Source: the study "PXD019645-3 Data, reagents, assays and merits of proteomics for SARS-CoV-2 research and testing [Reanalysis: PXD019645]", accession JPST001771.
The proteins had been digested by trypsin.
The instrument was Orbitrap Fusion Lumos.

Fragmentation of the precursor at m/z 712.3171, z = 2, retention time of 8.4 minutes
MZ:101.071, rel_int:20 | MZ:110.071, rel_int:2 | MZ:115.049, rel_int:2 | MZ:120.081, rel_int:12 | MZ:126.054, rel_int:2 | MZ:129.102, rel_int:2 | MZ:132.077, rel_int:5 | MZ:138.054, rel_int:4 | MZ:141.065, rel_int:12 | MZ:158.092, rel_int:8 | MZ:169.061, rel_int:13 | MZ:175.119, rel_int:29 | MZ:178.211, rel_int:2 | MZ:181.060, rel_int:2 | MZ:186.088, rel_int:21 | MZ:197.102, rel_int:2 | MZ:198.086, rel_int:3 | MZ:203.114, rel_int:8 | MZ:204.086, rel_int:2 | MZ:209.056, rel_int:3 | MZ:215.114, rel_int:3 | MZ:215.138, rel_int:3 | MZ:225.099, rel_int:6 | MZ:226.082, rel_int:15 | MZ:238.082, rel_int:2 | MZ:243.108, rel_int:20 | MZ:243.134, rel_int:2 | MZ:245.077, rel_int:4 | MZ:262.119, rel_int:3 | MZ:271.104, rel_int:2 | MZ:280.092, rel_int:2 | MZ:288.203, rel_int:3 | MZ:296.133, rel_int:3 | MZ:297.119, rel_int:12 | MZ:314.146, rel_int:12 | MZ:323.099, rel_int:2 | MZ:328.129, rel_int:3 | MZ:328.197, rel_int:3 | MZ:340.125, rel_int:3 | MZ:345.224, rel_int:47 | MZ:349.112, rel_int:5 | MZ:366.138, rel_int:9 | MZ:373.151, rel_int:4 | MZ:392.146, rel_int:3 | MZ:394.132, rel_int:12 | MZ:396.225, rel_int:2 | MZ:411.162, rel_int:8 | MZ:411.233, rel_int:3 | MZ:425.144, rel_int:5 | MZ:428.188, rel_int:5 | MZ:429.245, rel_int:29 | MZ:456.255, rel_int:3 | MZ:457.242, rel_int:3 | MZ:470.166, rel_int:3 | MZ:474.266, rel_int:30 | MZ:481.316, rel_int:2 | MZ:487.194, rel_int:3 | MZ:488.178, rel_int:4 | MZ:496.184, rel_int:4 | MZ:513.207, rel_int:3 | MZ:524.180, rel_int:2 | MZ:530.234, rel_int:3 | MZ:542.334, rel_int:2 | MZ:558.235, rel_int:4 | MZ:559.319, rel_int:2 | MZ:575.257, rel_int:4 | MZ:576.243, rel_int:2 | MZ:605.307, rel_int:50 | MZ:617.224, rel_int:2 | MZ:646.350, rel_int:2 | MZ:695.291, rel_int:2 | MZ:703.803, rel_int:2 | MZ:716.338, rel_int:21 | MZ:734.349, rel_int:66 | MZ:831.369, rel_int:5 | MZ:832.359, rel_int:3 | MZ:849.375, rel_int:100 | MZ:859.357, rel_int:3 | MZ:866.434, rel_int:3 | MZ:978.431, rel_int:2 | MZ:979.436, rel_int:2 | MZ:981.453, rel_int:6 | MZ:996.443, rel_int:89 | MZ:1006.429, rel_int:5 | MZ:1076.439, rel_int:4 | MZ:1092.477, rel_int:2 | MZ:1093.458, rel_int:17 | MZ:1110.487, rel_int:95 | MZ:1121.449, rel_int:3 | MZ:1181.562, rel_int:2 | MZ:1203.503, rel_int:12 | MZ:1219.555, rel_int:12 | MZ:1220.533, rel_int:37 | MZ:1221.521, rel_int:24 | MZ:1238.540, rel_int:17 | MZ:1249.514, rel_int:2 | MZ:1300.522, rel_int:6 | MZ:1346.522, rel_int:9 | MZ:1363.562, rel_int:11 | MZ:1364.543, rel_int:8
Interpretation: ANQNFDEMEGIR (prob. 99%)
Mods: none; Molecular formula: C58H90N18O22S; Precursor mass error: -0.1 ppm; Bond coverage: 10 of 11; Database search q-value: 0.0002
Ions assigned: imm. Q = 101.071, imm. F = 120.081, a(2) = 158.092, b(2)-NH3 = 169.061, y(1) = 175.119, b(2) = 186.088, internal-NQ-CO = 215.114, internal-NQ = 243.108, internal-DE = 245.077, internal-NF = 262.119, y(2) = 288.203, b(3)-H2O = 296.133, b(3)-NH3 = 297.119, b(3) = 314.146, y(3)-NH3 = 328.197, y(3) = 345.224, internal-FDE = 392.146, b(4)-NH3 = 411.162, b(4) = 428.188, y(4)-H2O = 456.255, y(4)-NH3 = 457.242, y(4) = 474.266, b(5)-NH3 = 558.235, b(5) = 575.257, y(5) = 605.307, prec-NH3++ = 703.803, y(6)-H2O = 716.338, y(6) = 734.349, y(7)-H2O = 831.369, y(7) = 849.375, y(8)-H2O = 978.431, y(8)-H2O iso1 = 979.436, y(8) = 996.443, y(9)-H2O = 1092.477, y(9)-NH3 = 1093.458, y(9) = 1110.487, y(10)-H2O = 1220.533, y(10)-NH3 = 1221.521, y(10) = 1238.540, b(11) = 1249.514